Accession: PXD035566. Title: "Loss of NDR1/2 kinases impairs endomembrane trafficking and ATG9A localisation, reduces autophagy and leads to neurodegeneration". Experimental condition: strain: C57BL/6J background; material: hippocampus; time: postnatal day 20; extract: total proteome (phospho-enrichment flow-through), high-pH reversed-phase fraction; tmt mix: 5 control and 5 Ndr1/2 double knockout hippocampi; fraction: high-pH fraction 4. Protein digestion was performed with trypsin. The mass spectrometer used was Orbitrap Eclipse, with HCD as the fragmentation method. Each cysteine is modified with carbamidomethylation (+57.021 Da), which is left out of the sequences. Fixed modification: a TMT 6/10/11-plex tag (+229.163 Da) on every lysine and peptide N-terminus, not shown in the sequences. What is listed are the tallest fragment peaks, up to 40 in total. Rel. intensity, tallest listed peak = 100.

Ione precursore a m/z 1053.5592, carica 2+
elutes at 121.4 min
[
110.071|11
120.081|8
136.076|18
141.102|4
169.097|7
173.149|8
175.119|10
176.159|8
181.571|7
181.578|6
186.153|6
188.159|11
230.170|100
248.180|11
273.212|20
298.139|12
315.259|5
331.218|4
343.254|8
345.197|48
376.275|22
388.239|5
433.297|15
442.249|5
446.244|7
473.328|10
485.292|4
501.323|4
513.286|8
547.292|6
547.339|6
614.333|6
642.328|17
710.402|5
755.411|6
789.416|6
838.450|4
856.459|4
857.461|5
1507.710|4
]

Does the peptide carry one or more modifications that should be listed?
No, there is none to report.

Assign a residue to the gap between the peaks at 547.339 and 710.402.
Delta = 163.063; match: tyrosine (Y) (residue mass 163.063).

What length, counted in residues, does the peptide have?
14 residues long.

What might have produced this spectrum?
DPAELTYYTLYNGK
Est. probability: 99%

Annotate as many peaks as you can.
cleaved tag 230.17, b1 345.20, y1 376.28, immonium Y 136.08, b4 642.33, y2 433.30, internal-PAE 298.14, b3 513.29, b5 755.41, y3 547.34, a4 614.33, b2 442.25, y4 710.40, a3 485.29, b6 856.46, b6-H2O 838.45